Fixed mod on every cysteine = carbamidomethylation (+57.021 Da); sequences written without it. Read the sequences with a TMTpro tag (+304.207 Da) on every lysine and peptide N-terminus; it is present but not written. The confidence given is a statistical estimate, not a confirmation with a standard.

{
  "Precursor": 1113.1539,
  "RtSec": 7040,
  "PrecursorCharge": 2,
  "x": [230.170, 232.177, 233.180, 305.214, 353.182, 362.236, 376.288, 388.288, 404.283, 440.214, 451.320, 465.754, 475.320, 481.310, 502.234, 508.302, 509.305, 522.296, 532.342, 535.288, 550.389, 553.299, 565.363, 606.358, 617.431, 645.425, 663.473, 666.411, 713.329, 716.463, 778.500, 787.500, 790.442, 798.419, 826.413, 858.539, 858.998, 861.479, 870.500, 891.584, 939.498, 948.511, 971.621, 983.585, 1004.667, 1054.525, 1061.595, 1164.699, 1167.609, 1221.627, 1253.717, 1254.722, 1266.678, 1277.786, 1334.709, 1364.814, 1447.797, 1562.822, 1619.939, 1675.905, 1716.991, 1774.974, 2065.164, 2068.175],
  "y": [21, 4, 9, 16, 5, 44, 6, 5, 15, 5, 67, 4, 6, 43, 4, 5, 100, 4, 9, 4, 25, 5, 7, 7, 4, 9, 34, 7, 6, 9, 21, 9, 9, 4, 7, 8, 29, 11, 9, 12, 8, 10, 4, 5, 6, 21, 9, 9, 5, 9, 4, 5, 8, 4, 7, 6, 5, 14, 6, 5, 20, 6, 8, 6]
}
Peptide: GFPPSASLCLLDLVK (99%)
Molecular formula: C90[13C]14H171N19[15N]4O27S
Backbone bonds with an ion: 13 of 14
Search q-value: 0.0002
From protein: DNA-dependent protein kinase catalytic subunit (PRKDC, P78527)
Protein positions: 1156-1170
Taxon: Homo sapiens
Precursor neutral mass: 2224.293 Da
Fragment annotation:
- b2, 509.305
- y1, 451.320
- b1, 362.236
- a2, 481.310
- y3, 663.473
- y13++, 858.998
- y2, 550.389
- y4, 778.500
- y13, 1716.991
- tag ion, 305.214
- b12, 1562.822
- y5, 891.584
- b6, 861.479
- b7, 948.511
- b8, 1061.595
- b5, 790.442
- y7, 1164.699
- b9, 1221.627
- b3, 606.358
- b10, 1334.709
- y12, 1619.939
- y9, 1364.814
- y6, 1004.667
- b14, 1774.974
- internal PPSA, 353.182
- internal PPSAS, 440.214
- internal PPSASL, 553.299
- b11, 1447.797
- b13, 1675.905
- internal CLLD, 502.234
- y8, 1277.786
Probably co-isolated: VAGIAAALGGGVLGFTGGK, 2+, precursor 1112.67. Ions: b2 475.320, b3 532.342, y3 565.363, b4 645.425, y4 666.411, b5 716.463, b6 787.500, b7 858.539, y6 870.500, b8 971.621, y7 983.585, y11 1253.717

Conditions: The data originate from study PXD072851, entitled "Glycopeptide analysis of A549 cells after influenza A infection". Sample details: organism: Homo sapiens; influenza A virus; strain: A549; material: cells; fraction: F14. Proteins were subjected to digestion with trypsin. Ion dissociation was performed by HCD.